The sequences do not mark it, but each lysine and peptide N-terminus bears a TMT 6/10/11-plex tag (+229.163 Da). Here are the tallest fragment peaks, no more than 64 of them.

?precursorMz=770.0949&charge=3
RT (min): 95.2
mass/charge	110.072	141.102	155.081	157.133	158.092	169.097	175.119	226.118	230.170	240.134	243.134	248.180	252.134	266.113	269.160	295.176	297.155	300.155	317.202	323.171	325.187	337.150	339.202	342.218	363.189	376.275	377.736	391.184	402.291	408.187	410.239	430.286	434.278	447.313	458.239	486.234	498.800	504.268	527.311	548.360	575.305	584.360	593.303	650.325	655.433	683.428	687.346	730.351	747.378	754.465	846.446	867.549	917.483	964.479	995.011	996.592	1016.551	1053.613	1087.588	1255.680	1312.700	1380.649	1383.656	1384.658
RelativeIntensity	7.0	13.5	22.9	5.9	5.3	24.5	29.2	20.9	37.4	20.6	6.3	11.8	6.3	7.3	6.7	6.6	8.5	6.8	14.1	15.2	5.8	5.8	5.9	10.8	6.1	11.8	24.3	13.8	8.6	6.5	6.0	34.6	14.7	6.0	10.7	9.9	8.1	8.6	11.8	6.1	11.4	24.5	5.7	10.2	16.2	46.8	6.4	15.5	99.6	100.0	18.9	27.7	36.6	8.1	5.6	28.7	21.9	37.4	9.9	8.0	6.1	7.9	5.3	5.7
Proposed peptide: SLPGVAIEGPAAVAVPGPAYSR
Chance of being right: 0.99
Modifications: only the fixed ones
Formula: C102[13C]4H171N26[15N]O30
Intensity explained: 78%
Backbone bonds with an ion: 16 of 21
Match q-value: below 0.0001
Organism: Equus caballus
Neutral mass: 2307.263 Da
Order not shown by the fragments: P3-G4, P10-A11, P18-S21
Explained peaks:
754.465  b6
747.378  y7
683.428  b5
230.170  whole tag
1053.613  b9
917.483  y9
430.286  b2
175.119  y1
996.592  b8
867.549  b7
169.097  internal PA
584.360  b4
155.081  internal PG
1016.551  y10
226.118  internal GPA
240.134  internal PAA
846.446  y8
655.433  a5
730.351  y7-17
323.171  internal PGPA
317.202  b1
141.102  internal PA-28
650.325  y6
486.234  internal PGPAY
1087.588  y11
402.291  a2
297.155  y5(2+)
1255.680  y13
300.155  internal IEG
408.187  y3-17
252.134  internal PGP
243.134  internal IE
1312.700  y14
410.239  internal PAAVA
339.202  internal PAAV
325.187  internal PGVA
593.303  y5
158.092  y1-17

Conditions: Sample source (organism): Equus caballus. Recorded for this sample: strain: Thoroughbred; material: gluteus medius muscle; mixed groups: 5 RER-susceptible and 5 control horses in one TMT11 multiplex. The peptides result from digestion with trypsin. Tandem mass spectra were obtained on Q Exactive HF.